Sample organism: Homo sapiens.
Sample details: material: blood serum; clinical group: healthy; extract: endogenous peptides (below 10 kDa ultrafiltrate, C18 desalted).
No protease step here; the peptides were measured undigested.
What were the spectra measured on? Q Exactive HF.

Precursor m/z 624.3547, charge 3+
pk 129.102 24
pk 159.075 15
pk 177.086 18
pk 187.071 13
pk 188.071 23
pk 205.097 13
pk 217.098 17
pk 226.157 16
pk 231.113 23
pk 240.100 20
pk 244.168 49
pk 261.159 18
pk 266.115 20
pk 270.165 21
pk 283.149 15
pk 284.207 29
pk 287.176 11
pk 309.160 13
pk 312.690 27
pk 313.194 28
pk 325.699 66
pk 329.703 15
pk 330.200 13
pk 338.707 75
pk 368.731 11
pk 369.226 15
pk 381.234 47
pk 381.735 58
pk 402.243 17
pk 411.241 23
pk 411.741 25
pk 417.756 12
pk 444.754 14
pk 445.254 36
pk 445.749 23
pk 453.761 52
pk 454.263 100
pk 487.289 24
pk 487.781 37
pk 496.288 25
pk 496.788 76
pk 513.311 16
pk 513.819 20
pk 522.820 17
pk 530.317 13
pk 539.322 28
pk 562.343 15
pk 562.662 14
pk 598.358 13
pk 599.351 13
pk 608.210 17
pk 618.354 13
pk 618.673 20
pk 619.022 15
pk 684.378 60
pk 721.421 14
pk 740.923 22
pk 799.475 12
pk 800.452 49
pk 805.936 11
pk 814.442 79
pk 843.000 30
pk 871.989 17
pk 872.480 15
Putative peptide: GESNKIPRLRTDLFPK
Confidence: strong, 90%
Calculated monoisotopic mass: 1870.0425 Da | Error: -0.1 ppm | Intensity explained: 24% | Cleavages seen: 5 of 15 | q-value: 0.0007 | Measured neutral mass: 1870.042 Da | Order not shown by the fragments: G1-E2, N4-D12, P15-K16
Fragment ions:
* 244.17 = y2
* 799.48 = y13 2+
* 843.00 = y14 2+
* 562.34 = y14 3+
* 187.07 = b2
* 684.38 = b12 2+
* 740.92 = b13 2+
* 814.44 = b14 2+
* 129.10 = y1-H2O
* 226.16 = y2-H2O
* 487.29 = y4-NH3
* 805.94 = b14-NH3 2+
* 159.08 = a2
* 618.35 = p-H2O 3+
* 618.67 = p-NH3 3+